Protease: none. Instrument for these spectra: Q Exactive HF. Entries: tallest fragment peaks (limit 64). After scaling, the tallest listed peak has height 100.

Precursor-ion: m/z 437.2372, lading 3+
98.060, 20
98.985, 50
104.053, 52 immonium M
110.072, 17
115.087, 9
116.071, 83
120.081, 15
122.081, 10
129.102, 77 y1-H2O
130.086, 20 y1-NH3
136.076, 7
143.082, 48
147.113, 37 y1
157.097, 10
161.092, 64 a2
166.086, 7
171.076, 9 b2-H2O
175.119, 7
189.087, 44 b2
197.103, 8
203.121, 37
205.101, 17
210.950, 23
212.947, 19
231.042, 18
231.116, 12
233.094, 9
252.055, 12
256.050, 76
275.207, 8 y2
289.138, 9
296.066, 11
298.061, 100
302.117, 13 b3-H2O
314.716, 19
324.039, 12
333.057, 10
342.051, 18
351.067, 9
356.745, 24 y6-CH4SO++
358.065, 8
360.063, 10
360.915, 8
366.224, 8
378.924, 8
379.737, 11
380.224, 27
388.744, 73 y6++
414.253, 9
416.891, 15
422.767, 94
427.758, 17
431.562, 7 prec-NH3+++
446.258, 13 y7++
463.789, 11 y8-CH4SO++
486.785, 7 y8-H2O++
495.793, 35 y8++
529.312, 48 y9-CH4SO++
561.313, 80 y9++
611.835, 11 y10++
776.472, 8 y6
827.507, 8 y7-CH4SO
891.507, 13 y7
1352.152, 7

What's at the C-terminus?
K (lysine).

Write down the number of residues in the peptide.
The peptide is 11 residues long.

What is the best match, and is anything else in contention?
STMVDVRVM[Oxidation]KK
Estimated confidence: secure, 99%
Runners-up: n/a

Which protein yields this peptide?
Transcriptional regulator ATRX (ATRX, P46100), residues 1792 to 1802.

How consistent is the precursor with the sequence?
Computed m/z 437.2371, giving +0.3 ppm error.

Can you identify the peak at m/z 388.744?
The signal at m/z 388.744 corresponds to y6++, namely the last 6 residues (VRVMKK), charge 2+.